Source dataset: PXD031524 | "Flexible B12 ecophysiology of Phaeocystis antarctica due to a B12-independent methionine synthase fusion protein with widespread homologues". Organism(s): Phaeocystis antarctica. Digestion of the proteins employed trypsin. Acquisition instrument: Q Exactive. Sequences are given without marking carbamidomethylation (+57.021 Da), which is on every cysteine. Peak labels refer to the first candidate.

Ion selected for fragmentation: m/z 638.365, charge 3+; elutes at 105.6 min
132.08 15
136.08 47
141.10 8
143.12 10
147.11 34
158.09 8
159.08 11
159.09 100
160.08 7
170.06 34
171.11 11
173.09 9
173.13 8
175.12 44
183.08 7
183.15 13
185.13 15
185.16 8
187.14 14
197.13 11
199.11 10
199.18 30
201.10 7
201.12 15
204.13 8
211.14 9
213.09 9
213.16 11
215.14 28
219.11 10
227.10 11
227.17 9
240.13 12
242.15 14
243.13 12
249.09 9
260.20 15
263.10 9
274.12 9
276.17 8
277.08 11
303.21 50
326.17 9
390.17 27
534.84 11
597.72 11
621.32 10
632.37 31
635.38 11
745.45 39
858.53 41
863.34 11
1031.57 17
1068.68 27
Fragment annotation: 158.09 (y1-NH3), 175.12 (y1), 213.09 (b2-CH4SO), 249.09 (a2), 277.08 (b2), 303.21 (y2), 326.17 (b3-CH4SO), 390.17 (b3), 534.84 (y9²⁺), 632.37 (y5), 745.45 (y6), 858.53 (y7), 1068.68 (y9)
Proposed sequence: M[+15.9949]EIVLENPLILITDKR
Probability: 99%
Alternative assignments: none close
Modifications: oxidation on M1
Matched intensity: 33%
Bond coverage: 8 of 15
Residues whose order the peaks leave open: M1-E2, V4-N7, P8-L9, I12-D14